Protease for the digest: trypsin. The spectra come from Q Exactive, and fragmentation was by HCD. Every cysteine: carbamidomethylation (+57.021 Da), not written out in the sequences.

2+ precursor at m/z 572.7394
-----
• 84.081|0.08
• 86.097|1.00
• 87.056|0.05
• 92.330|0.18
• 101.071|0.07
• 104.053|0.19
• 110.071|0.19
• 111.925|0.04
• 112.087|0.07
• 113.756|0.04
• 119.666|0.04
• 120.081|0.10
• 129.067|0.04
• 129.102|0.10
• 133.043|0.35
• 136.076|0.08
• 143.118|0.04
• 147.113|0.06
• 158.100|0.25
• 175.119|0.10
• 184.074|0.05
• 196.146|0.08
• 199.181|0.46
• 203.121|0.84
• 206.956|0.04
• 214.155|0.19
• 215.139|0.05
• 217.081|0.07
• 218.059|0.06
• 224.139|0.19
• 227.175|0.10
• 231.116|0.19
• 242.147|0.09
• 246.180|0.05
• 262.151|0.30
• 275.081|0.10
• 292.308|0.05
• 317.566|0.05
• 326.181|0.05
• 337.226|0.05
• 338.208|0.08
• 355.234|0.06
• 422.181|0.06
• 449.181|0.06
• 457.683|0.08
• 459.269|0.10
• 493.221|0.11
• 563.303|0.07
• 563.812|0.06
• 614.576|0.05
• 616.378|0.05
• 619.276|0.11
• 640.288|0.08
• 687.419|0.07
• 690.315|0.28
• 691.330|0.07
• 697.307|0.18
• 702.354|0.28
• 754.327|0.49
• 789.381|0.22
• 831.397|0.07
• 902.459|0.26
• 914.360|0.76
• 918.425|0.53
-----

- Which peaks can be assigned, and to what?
  104.053 = M immonium | 112.087 = R-17 immonium | 120.081 = F immonium | 133.043 = C(cam) immonium | 175.119 = y(1) | 203.121 = a(2) | 231.116 = b(2) | 262.151 = y(2) | 275.081 = internal CGG | 422.181 = y(3) | 457.683 = y(8)^2 | 493.221 = y(4) | 640.288 = y(5) | 697.307 = y(6) | 754.327 = y(7) | 914.360 = y(8)

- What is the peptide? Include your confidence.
  MVCGGFACSR (0.99)
Another precursor seems to contribute: QLIVANAGDSR (2+, m/z 572.31): 242.147 = b(2) | 355.234 = b(3) | 619.276 = y(6) | 690.315 = y(7) | 789.381 = y(8)